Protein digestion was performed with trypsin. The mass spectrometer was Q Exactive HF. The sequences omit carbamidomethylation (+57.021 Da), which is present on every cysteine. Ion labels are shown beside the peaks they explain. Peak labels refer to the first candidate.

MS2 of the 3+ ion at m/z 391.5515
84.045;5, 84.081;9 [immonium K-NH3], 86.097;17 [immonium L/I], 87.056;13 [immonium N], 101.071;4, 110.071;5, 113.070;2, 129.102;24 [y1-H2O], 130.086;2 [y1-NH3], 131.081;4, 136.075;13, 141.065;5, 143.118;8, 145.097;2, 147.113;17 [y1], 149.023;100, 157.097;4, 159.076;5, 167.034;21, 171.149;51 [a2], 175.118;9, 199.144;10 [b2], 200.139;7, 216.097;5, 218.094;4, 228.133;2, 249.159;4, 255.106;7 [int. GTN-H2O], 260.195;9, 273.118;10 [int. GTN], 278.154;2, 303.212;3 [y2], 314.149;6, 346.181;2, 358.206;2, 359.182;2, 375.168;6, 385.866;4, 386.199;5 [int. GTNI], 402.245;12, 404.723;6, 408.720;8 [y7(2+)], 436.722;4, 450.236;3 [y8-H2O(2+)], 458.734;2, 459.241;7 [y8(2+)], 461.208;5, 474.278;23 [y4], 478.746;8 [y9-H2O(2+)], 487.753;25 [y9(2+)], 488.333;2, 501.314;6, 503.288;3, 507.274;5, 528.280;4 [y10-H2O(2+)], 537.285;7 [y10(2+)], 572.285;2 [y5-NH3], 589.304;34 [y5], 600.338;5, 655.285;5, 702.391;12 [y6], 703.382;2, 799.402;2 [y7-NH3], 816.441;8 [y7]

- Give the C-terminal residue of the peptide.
  Lysine (K).

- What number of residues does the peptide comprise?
  11 amino acid residues.

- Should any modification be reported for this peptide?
  No modification to report.

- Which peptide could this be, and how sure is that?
  VVGTNIDGNRK [almost certain]

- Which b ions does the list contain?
  b2.

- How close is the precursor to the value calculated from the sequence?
  Against the calculated m/z of 391.5509, the error is +1.5 ppm.

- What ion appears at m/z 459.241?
  At m/z 459.241 the ion is y8(2+), which denotes the last 8 residues (TNIDGNRK), charge 2+.

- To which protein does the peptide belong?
  Small ribosomal subunit protein uS13 (A0A7M7QJM0), residues 15 to 25.